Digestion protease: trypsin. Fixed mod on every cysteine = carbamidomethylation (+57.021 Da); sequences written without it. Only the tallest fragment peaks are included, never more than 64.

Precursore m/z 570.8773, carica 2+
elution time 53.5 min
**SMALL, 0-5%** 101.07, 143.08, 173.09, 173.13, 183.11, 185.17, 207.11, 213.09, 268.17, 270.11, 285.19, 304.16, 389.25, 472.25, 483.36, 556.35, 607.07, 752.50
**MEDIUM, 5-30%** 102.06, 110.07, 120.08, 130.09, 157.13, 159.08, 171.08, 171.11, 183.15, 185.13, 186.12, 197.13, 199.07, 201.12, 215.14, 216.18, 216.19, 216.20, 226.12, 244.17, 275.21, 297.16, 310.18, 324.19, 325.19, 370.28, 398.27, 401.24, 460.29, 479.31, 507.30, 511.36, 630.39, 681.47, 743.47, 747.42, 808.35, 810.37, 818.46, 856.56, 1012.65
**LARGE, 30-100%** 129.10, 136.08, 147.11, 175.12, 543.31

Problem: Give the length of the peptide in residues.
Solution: It has 11 residues.

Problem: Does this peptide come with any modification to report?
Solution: No reportable modification.

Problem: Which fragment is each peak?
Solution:
* 147.11 = y(1) +K
* 275.21 = y(2) +K
* 389.25 = y(3) +N
* 460.29 = y(4) +A
* 630.39 = y(6) +GI
* 743.47 = y(7) +L
* 856.56 = y(8) +I
* 1012.65 = y(10) +GV
* 186.12 = b(2) +KG
* 285.19 = b(3) +V
* 398.27 = b(4) +I
* 511.36 = b(5) +L
* 681.47 = b(7) +GI
* 752.50 = b(8) +A
* 129.10 = y(1)-H2O
* 130.09 = y(1)-NH3
* 556.35 = y(5)-NH3
* 268.17 = b(3)-NH3
* 370.28 = a(4)
* 483.36 = a(5)

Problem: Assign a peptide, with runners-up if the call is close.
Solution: KGVILGIANKK
Confidence: secure
Next best: nothing close

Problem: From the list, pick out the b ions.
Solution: b2, b3, b4, b5, b7 and b8.

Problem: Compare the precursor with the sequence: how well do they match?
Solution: A theoretical m/z of 570.8768 puts the error at +0.9 ppm.

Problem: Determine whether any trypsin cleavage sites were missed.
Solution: Yes, 2; the enzyme did not cut after K1 and K10.